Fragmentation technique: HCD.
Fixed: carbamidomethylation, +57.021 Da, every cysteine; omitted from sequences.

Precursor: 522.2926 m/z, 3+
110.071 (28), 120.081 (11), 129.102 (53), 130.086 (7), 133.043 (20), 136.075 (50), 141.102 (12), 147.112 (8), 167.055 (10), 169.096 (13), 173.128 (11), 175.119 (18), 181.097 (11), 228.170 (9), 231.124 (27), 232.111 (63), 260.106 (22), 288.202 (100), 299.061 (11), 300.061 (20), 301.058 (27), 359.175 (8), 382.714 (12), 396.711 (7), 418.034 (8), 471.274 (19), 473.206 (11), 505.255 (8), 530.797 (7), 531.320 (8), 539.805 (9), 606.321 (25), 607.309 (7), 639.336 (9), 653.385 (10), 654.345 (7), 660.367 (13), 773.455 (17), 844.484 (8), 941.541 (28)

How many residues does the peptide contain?
Length: 13 residues.

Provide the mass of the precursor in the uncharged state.
1563.856 Da; that is (m/z − 1.00728) times 3.

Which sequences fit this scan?
CVVKHPALEKDIR
Match probability: 0.99

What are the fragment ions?
y1 = 175.119 | y2 = 288.202 | y4 = 531.320 | y5 = 660.367 | y6 = 773.455 | y7 = 844.484 | y8 = 941.541 | y8++ = 471.274 | y9++ = 539.805 | y11++ = 653.385 | b2 = 260.106 | b3 = 359.175 | b7++ = 396.711 | b11++ = 639.336 | y9-H2O++ = 530.797 | b5-H2O = 606.321 | a1 = 133.043 | a2 = 232.111 | internal PA-CO = 141.102 | internal PA = 169.096 | internal VK = 228.170 | internal PALEKD = 654.345 | immonium H = 110.071

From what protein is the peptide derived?
Nectin-3 (NECTIN3, Q9NQS3), residues 246 to 258.

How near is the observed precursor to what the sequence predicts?
Theoretical m/z = 522.2925, thus error = +0.3 ppm.